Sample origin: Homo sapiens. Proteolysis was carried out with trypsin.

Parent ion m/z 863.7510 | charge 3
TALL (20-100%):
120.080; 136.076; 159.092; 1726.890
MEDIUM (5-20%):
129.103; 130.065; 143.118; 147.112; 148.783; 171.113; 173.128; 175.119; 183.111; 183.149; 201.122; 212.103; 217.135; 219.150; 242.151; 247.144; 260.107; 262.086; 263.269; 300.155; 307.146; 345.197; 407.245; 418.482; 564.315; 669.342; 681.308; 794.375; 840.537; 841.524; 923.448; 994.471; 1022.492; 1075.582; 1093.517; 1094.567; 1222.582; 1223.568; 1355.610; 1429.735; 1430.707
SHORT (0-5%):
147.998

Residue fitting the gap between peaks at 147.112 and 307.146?
The residue matching the gap of 160.034 is cysteine (C) with carbamidomethylation, residue mass 160.031.

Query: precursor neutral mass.
The expression (m/z − 1.00728) × 3 evaluates to 2588.231 Da.

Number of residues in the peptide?
Residues: 22.

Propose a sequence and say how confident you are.
#1 FVELGLSNYASWEVAEIC(+57.02)TLC(+57.02)K (99%)

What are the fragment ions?
imm. F (120.08), imm. Y (136.08), imm. W (159.09), y(1)-18 (129.10), y(8) (994.47), a(2) (219.15), y(5) (681.31), y(6) (794.38), b(2) (247.14), b(10) (1094.57), y(17)(2+) (1022.49), y(1) (147.11), int ELG (300.16), y(10) (1222.58), y(2) (307.15), y(9) (1093.52), y(7) (923.45)